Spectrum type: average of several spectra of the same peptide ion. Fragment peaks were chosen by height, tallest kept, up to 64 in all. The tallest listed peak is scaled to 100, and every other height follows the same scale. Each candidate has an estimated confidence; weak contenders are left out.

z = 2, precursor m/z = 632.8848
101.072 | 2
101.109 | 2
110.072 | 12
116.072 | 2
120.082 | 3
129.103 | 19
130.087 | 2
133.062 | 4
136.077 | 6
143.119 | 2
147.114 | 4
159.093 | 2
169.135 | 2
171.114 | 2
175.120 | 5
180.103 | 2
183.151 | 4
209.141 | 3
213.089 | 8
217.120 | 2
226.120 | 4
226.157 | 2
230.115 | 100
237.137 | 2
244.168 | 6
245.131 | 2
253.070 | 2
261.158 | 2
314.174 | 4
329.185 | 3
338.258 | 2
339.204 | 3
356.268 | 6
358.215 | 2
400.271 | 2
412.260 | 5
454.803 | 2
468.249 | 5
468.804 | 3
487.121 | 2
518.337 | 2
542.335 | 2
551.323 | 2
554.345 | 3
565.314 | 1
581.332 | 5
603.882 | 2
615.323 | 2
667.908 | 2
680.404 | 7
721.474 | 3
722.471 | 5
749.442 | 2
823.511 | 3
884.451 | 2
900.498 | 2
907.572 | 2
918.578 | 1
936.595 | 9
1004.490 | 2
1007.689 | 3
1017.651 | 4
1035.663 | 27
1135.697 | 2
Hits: not identified

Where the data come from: The analysed material came from Escherichia coli. Fragmentation | HCD.